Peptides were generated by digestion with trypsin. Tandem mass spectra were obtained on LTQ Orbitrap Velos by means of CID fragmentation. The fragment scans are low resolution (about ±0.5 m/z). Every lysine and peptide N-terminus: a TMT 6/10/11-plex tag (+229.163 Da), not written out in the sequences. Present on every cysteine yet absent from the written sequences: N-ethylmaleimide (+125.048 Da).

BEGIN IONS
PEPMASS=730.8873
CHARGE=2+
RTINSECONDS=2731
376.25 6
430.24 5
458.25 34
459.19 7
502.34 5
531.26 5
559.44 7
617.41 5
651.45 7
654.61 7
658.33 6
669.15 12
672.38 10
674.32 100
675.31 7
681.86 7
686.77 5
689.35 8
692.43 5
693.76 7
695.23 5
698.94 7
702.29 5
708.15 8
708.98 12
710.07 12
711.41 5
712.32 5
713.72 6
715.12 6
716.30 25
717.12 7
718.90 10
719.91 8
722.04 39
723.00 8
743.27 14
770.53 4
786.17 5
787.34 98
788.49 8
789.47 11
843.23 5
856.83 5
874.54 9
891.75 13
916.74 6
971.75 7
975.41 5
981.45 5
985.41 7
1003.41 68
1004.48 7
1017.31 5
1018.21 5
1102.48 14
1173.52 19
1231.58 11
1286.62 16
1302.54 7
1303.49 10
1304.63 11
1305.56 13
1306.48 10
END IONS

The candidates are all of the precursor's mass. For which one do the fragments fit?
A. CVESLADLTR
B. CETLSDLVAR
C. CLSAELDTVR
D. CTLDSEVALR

D, i.e. CTLDSEVALR. Matches (b and y ions) = 5 for A, 5 for B, 6 for C and 12 for D.

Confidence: 99%
Annotation: 458.25 -> y(4) | 674.32 -> y(6) | 789.47 -> y(7) | 672.38 -> b(3) | 787.34 -> b(4) | 1102.48 -> b(7) | 1173.52 -> b(8) | 1286.62 -> b(9) | 430.24 -> a(1) | 531.26 -> a(2) | 975.41 -> a(6) | 1003.41 -> y(9) or b(6) | 722.04 -> prec-H2O++ | 459.19 -> y(4) 13C | 675.31 -> y(6) 13C | 788.49 -> b(4) 13C